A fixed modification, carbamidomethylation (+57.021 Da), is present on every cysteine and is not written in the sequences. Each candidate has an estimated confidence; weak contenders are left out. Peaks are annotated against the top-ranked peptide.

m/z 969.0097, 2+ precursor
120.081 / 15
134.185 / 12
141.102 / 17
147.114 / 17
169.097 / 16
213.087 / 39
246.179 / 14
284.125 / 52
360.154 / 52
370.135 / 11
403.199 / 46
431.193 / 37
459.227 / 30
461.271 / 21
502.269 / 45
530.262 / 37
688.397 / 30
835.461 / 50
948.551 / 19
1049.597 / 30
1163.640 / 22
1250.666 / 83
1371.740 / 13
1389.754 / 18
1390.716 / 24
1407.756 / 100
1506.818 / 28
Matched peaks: -
Call: no reliable match
Precursor neutral mass: 1936.005 Da

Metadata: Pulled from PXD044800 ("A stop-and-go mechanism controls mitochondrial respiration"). The sample under study is from Saccharomyces cerevisiae. Sample conditions: material: mitochondria. Peptides were generated by digestion with trypsin. The instrument in this experiment was Orbitrap Exploris 480.